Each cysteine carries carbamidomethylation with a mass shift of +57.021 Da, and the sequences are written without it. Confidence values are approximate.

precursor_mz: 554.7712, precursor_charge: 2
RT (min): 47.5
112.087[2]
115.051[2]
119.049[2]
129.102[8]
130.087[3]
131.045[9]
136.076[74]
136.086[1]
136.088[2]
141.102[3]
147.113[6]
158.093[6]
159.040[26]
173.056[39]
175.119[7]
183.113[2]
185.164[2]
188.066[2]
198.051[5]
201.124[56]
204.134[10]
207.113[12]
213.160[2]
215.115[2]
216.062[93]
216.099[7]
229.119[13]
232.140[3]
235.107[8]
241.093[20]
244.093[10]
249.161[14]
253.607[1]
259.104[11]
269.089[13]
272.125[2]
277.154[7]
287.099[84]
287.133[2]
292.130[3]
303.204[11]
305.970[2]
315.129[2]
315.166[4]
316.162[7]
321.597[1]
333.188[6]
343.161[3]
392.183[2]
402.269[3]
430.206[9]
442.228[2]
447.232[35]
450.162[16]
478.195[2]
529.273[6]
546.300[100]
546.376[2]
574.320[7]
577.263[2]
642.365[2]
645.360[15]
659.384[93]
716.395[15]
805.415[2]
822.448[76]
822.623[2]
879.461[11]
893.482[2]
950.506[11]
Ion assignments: 112.087 [imm R-NH3]; 131.045 [a1]; 136.076 [imm Y]; 158.093 [y1-NH3]; 159.040 [b1]; 175.119 [y1]; 185.164 [int. IV-CO]; 188.066 [a2]; 198.051 [b2-H2O]; 207.113 [int. AY-CO]; 213.160 [int. IV]; 215.115 [y2-NH3]; 216.062 [b2]; 216.099 [int. NT]; 232.140 [y2]; 235.107 [int. AY]; 249.161 [int. YI-CO]; 259.104 [a3]; 269.089 [b3-H2O]; 277.154 [int. YI]; 287.099 [b3]; 292.130 [int. GAY]; 315.166 [int. VNT]; 316.162 [y3-NH3]; 333.188 [y3]; 430.206 [y4-NH3]; 447.232 [y4]; 450.162 [b4]; 529.273 [y5-NH3]; 546.300 [y5]; 659.384 [y6]; 805.415 [y7-NH3]; 822.448 [y7]; 893.482 [y8]; 950.506 [y9]
Best hit: [+43.0058]-DGAYIVNTGR (90%)
Chemical formula: C46H73N15O17 | Precursor mass error: -2.7 ppm | Explained intensity: 74% | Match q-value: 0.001 | Order not shown by the fragments: none

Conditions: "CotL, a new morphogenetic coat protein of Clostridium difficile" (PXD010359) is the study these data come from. The sample under study is from Clostridioides difficile 630. Sample conditions: strain: 630; material: spores; extract: total spore proteins, urea 8 M. Peptides were produced with trypsin as the protease. Instrument: Q Exactive HF (fragmentation by HCD).